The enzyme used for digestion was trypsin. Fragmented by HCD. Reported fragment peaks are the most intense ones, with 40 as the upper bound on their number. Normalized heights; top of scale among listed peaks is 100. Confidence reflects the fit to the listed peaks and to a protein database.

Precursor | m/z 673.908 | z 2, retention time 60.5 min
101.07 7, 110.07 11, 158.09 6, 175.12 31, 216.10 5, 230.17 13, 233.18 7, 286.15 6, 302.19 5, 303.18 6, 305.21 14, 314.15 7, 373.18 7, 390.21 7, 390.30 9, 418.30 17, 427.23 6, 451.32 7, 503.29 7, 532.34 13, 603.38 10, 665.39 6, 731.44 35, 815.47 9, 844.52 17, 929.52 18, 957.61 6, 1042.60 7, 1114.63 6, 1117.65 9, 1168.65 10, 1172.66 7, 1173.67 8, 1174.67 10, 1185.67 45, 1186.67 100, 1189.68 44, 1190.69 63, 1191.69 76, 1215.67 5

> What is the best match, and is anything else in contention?
(tmtpro)-LNAQILSQR 99%

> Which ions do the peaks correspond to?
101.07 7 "immonium Q", 110.07 11 "n/a", 158.09 6 "y1-NH3", 175.12 31 "y1", 216.10 5 "n/a", 230.17 13 "n/a", 233.18 7 "n/a", 286.15 6 "y2-NH3", 302.19 5 "n/a", 303.18 6 "y2", 305.21 14 "cleaved tag", 314.15 7 "int NAQ", 373.18 7 "y3-NH3", 390.21 7 "y3", 390.30 9 "a1", 418.30 17 "b1", 427.23 6 "int NAQI", 451.32 7 "n/a", 503.29 7 "y4", 532.34 13 "b2", 603.38 10 "b3", 665.39 6 "parent-NH3++", 731.44 35 "b4", 815.47 9 "y7", 844.52 17 "b5", 929.52 18 "y8", 957.61 6 "b6", 1042.60 7 "n/a", 1114.63 6 "n/a", 1117.65 9 "n/a", 1168.65 10 "n/a", 1172.66 7 "n/a", 1173.67 8 "n/a", 1174.67 10 "n/a", 1185.67 45 "n/a", 1186.67 100 "n/a", 1189.68 44 "n/a", 1190.69 63 "n/a", 1191.69 76 "n/a", 1215.67 5 "n/a"